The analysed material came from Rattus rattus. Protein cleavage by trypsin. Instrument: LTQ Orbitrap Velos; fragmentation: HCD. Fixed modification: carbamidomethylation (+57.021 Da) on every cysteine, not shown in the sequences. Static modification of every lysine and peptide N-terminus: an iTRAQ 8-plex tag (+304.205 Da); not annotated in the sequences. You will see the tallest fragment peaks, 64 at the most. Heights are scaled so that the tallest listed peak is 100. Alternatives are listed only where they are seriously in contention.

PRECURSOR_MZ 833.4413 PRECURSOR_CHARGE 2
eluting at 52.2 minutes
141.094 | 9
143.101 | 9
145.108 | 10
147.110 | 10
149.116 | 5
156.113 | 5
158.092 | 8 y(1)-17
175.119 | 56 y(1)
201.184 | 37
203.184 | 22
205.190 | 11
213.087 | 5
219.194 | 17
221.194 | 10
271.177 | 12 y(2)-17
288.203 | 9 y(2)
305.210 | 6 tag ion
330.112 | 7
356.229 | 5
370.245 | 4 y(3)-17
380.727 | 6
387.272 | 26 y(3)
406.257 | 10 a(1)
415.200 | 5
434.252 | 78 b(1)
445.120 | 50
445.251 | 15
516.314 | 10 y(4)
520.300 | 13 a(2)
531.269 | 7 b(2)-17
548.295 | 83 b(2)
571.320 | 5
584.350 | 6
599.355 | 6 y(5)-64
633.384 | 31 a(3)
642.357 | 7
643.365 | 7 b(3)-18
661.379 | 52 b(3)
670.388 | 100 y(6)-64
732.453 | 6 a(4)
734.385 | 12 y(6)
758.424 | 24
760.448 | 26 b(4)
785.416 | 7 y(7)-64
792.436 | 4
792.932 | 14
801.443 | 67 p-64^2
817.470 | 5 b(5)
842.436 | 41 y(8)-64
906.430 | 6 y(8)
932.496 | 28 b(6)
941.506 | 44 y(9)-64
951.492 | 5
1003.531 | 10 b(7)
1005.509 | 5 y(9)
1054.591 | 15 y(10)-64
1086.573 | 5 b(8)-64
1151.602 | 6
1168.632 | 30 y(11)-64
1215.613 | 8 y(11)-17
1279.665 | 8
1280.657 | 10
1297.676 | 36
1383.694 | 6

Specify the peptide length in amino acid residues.
Residues: 12.

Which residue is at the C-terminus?
Arginine (R)

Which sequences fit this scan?
ENIVGDAM[Oxidation]EVLR
Estimated confidence: 99%
Alternatives: none

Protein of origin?
Probable E3 ubiquitin-protein ligase HERC4 (Herc4, Q5PQN1, Rattus norvegicus), residues 716 to 727.